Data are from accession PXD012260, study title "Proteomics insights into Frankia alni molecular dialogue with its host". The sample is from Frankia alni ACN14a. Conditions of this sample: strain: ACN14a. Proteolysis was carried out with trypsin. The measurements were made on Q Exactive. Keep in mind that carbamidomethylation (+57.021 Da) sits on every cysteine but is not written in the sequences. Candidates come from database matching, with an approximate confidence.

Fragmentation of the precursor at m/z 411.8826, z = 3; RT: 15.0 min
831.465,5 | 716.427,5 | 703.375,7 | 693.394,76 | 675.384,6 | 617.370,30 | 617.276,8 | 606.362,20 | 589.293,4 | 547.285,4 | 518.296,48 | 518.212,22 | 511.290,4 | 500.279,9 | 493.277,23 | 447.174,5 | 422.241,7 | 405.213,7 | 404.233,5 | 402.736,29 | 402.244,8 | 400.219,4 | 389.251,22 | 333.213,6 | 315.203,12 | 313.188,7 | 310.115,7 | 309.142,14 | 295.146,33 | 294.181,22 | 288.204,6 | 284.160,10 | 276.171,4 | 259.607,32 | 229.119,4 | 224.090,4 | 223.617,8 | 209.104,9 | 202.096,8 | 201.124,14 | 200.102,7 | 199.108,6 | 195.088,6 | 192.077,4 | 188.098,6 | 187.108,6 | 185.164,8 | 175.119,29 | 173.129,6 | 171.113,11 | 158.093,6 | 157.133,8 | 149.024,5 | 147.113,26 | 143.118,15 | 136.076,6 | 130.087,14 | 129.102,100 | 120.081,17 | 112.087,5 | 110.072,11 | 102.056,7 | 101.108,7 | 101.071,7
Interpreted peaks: 175.119 = y1+ +R | 288.204 = y2+ +I | 389.251 = y3+ +T | 518.296 = y4+ +E | 617.370 = y5+ +V | 716.427 = y6+ +V | 831.465 = y7+ +D | 209.104 = b2+ +AH | 202.096 = b4++ +GH | 518.212 = b5+ +D | 259.607 = b5++ | 617.276 = b6+ +V | 309.142 = b6++ | 158.093 = y1-NH3+ | 500.279 = y4-H2O+ | 310.115 = int GHD | 447.174 = int HGHD | 102.056 = immonium E | 110.072 = immonium H | 112.087 = immonium R-NH3
Best hit: AHGHDVVETIR (high, 99%)
Mods: none
Chemical formula: C52H84N18O17
Calculated monoisotopic mass: 1232.6262 Da
Mass error: -0.2 ppm
Cleavages seen: 8 of 10
Residues whose order the peaks leave open: A1-H2, G3-H4
Probably co-isolated: KSIAQFK [z=2] - 147.113 = y1+ | 294.181 = y2+ | 422.241 = y3+ | 493.277 = y4+ | 606.362 = y5+ | 675.384 = b6+ | 693.394 = y6+